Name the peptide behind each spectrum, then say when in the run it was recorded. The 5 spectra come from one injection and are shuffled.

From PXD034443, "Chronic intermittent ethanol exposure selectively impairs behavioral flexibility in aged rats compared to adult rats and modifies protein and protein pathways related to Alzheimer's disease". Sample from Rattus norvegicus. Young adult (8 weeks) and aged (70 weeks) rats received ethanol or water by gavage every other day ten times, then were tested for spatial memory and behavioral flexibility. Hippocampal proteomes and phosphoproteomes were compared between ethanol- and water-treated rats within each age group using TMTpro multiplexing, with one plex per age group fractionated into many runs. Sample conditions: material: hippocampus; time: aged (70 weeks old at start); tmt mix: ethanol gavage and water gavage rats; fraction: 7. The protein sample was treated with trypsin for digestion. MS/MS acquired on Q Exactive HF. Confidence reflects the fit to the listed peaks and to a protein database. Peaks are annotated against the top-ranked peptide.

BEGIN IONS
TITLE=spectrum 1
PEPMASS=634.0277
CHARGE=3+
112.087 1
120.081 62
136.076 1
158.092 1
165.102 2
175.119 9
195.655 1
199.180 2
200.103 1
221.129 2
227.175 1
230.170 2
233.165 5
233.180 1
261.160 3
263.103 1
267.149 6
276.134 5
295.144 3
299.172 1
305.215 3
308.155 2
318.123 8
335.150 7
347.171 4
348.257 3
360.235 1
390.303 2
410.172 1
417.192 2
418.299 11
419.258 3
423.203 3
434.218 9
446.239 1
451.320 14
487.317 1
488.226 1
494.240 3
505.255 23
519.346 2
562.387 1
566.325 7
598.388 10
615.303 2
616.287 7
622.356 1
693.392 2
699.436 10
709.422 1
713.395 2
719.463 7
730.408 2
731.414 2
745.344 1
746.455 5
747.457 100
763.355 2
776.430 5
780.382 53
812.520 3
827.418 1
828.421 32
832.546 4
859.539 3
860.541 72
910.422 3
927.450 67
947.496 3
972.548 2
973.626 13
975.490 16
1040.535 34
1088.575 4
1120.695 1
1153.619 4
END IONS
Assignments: 747.457 (b(4)) | 860.541 (b(5)) | 927.450 (y(7)) | 120.081 (imm F) | 780.382 (y(6)) | 1040.535 (y(8)) | 505.255 (y(4)) | 973.626 (b(6)) | 418.299 (b(1)) | 175.119 (y(1)) | 434.218 (y(3)) | 318.123 (y(2)-NH3) | 616.287 (y(5)-NH3) | 719.463 (a(4)) | 335.150 (y(2)) | 267.149 (int(FF-CO)) | 233.165 (int(IF-CO)) | 276.134 (int(FQ)) | 347.171 (int(FQA)) | 832.546 (a(5)) | 1153.619 (y(9)) | 261.160 (int(IF)) | 423.203 (int(FFQ)) | 305.215 (cleaved tag) | 494.240 (int(FFQA)) | 910.422 (y(7)-NH3) | 295.144 (int(FF)) | 199.180 (int(II-CO)) | 519.346 (b(2)) | 763.355 (y(6)-NH3) | 417.192 (y(3)-NH3) | 390.303 (a(1)) | 200.103 (int(QA)) | 227.175 (int(II)) | 446.239 (int(FQAV)) | 158.092 (y(1)-NH3) | 488.226 (y(4)-NH3) | 1120.695 (b(7)) | 299.172 (int(QAV)) | 112.087 (imm R-NH3)
Best candidate: (+304.21)-ITDIIIFFQAVC(+57.02)R
How sure: 0.99
Competing matches: none
Recorded at 106.2 min

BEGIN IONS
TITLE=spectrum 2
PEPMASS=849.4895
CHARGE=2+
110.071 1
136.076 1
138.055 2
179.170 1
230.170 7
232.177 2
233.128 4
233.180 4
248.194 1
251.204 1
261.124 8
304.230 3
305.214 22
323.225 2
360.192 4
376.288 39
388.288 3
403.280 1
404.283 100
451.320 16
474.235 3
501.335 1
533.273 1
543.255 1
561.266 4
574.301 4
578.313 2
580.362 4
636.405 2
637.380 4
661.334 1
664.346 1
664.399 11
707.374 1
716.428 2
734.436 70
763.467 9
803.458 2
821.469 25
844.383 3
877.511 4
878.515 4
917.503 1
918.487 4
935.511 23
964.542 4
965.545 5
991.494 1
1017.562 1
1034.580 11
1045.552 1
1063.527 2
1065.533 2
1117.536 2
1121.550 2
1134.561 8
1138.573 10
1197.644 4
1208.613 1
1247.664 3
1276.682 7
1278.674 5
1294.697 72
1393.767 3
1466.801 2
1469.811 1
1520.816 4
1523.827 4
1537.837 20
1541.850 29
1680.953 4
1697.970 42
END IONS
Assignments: 404.283 (b(1)) | 1294.697 (y(9)) | 734.436 (y(4)) | 1697.970 (precursor) | 376.288 (a(1)) | 821.469 (y(5)) | 935.511 (y(6)) | 305.214 (cleaved tag) | 451.320 (y(1)) | 1034.580 (y(7)) | 664.399 (b(3)) | 763.467 (b(4)) | 261.124 (int(PY)) | 1276.682 (y(9)-H2O) | 360.192 (int(PYV)) | 580.362 (y(2)) | 637.380 (y(3)) | 233.128 (int(PY-CO)) | 878.515 (b(5) iso1) | 964.542 (b(6)) | 877.511 (b(5)) | 561.266 (int(PYVNS)) | 918.487 (y(6)-NH3) | 1197.644 (y(8)) | 1247.664 (b(9)) | 474.235 (int(PYVN)) | 636.405 (a(3)) | 716.428 (y(4)-H2O) | 803.458 (y(5)-H2O) | 917.503 (y(6)-H2O) | 1017.562 (y(7)-NH3) | 501.335 (b(2)) | 136.076 (imm Y)
Best candidate: (+304.21)-VPYVNSPGEK(+304.21)
How sure: 0.99
Competing matches: none
Recorded at 55.5 min

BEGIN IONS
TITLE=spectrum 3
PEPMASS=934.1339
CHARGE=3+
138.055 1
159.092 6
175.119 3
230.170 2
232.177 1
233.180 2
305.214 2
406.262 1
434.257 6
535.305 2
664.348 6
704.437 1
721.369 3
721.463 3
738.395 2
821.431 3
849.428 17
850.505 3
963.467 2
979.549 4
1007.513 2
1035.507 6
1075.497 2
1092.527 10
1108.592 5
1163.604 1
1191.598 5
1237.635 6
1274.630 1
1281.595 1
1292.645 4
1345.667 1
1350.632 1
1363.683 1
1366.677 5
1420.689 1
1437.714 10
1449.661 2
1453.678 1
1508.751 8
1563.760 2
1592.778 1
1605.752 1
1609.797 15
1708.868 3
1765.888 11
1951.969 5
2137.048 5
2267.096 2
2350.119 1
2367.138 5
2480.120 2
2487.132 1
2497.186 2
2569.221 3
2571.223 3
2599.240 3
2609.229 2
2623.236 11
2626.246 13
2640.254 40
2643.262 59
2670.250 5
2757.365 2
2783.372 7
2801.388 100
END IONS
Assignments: 849.428 (b(5)) | 1609.797 (y(11)) | 1765.888 (y(13)) | 1092.527 (b(7)) | 1437.714 (y(9)) | 1508.751 (y(10)) | 1237.635 (y(7)) | 1035.507 (b(6)) | 434.257 (b(1)) | 159.092 (imm W) | 664.348 (b(3)) | 1366.677 (y(8)) | 1951.969 (y(14)) | 1191.598 (b(8)) | 2367.138 (y(18)) | 1108.592 (y(6)) | 2137.048 (y(16)) | 979.549 (y(5)) | 1292.645 (b(9)) | 1708.868 (y(12)) | 850.505 (y(4)) | 721.369 (b(4)) | 721.463 (y(3)) | 175.119 (y(1)) | 821.431 (a(5)) | 2609.229 (b(18)-NH3) | 535.305 (b(2)) | 1075.497 (b(7)-NH3) | 305.214 (cleaved tag) | 1007.513 (a(6)) | 1563.760 (b(12)) | 1345.667 (b(10)-H2O) | 704.437 (y(3)-NH3) | 1363.683 (b(10)) | 1420.689 (y(9)-NH3) | 1592.778 (y(11)-NH3) | 1274.630 (b(9)-H2O) | 2350.119 (y(18)-NH3) | 1163.604 (a(8)) | 406.262 (a(1))
Best candidate: (+304.21)-ETEGQWGVTAAEEEEENK(+304.21)R
How sure: 0.99
Competing matches: none
Recorded at 50.2 min

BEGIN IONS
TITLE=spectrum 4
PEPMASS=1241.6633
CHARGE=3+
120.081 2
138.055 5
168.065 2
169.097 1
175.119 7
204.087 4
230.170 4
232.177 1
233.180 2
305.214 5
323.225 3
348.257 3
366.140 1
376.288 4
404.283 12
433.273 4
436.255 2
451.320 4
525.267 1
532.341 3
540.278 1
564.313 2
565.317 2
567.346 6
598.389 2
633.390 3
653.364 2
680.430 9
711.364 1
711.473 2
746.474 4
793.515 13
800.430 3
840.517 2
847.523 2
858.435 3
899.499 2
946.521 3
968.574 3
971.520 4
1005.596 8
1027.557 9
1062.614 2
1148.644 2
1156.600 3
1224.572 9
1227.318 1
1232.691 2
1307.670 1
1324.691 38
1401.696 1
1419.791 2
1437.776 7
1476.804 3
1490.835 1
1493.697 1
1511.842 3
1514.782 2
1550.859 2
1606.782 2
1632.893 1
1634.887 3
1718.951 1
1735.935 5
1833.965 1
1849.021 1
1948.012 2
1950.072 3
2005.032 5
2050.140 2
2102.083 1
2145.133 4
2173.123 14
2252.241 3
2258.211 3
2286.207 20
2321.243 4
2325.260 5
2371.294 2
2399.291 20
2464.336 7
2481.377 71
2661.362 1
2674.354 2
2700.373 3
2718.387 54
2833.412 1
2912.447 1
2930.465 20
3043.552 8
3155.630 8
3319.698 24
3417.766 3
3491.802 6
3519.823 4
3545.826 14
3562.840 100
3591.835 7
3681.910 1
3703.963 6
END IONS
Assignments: 2718.387 (y(28)) | 1324.691 (y(12)) | 3319.698 (y(33)) | 2930.465 (y(30)) | 2399.291 (b(22)) | 2286.207 (b(21)) | 2173.123 (b(20)) | 793.515 (b(4)) | 404.283 (b(1)) | 680.430 (b(3)) | 1027.557 (y(9)) | 1005.596 (b(6)) | 3043.552 (y(31)) | 1437.776 (y(13)) | 175.119 (y(1)) | 567.346 (b(2)) | 2005.032 (b(18)) | 305.214 (cleaved tag) | 376.288 (a(1)) | 2145.133 (a(20)) | 2258.211 (a(21)) | 1476.804 (b(10)) | 1156.600 (y(10)) | 2700.373 (y(28)-H2O) | 800.430 (y(6)) | 1550.859 (y(14)) | 2371.294 (a(22)) | 899.499 (y(7)) | 1062.614 (b(7)) | 653.364 (y(5)) | 1948.012 (b(17)) | 120.081 (imm F) | 1307.670 (y(12)-NH3) | 2833.412 (y(29)) | 1632.893 (b(12)) | 1718.951 (y(16)) | 1833.965 (b(15)) | 2102.083 (b(19)) | 2661.362 (y(27)) | 169.097 (int(PA)) | 525.267 (int(PAEGAV)) | 2912.447 (y(30)-H2O) | 540.278 (y(4))
Best candidate: (+304.21)-VYLLPDGREEGVGGSGGGPALLPAEGAVFLTTYR
How sure: 0.99
Competing matches: none
Recorded at 96.1 min

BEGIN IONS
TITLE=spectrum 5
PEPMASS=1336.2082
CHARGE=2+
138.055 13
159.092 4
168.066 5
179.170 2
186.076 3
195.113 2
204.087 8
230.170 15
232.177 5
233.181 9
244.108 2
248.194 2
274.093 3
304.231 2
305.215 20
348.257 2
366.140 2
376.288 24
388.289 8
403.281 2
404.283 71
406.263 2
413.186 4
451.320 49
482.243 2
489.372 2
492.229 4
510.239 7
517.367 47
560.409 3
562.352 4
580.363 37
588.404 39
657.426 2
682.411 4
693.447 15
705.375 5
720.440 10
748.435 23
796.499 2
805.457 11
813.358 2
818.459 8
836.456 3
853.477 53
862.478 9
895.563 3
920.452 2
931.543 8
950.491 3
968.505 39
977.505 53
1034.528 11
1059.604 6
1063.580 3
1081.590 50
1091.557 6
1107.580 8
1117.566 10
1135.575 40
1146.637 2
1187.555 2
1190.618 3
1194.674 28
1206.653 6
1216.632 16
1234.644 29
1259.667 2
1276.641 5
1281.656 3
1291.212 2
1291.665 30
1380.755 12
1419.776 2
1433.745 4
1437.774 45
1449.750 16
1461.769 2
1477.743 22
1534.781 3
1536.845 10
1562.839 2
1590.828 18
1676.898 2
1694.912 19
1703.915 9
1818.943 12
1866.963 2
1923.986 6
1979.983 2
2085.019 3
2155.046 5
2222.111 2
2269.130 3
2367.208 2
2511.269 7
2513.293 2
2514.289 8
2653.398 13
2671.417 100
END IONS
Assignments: 2671.417 (precursor) | 404.283 (b(1)) | 853.477 (y(4)) | 977.505 (b(7)) | 1081.590 (y(6)) | 451.320 (y(1)) | 517.367 (b(2)) | 1437.774 (y(9)) | 1135.575 (b(9)) | 968.505 (y(5)) | 588.404 (b(3)) | 580.363 (y(2)) | 1291.665 (b(11)) | 1234.644 (b(10)) | 1194.674 (y(7)) | 376.288 (a(1)) | 748.435 (b(4)) | 1477.743 (b(12)) | 305.215 (cleaved tag) | 1694.912 (y(12)) | 1590.828 (b(13)) | 1449.750 (a(12)) | 1216.632 (b(10)-H2O) | 693.447 (y(3)) | 1818.943 (b(15)) | 1380.755 (y(8)) | 1034.528 (b(8)) | 805.457 (b(5)) | 1536.845 (y(10)) | 1117.566 (b(9)-H2O) | 720.440 (a(4)) | 862.478 (b(6)) | 1703.915 (b(14)) | 1107.580 (a(9)) | 1206.653 (a(10)) | 1923.986 (y(15)) | 2155.046 (y(17)) | 562.352 (y(2)-H2O) | 159.092 (imm W) | 560.409 (a(3)) | 836.456 (y(4)-NH3) | 1063.580 (y(6)-H2O) | 950.491 (y(5)-H2O) | 1419.776 (y(9)-H2O) | 1866.963 (y(14)) | 1562.839 (a(13)) | 489.372 (a(2)) | 1676.898 (y(12)-H2O) | 244.108 (int(GW))
Best candidate: (+304.21)-VLAC(+57.02)GGDGTVGWILDC(+57.02)IEK(+304.21)
How sure: 0.99
Competing matches: none
Recorded at 100.4 min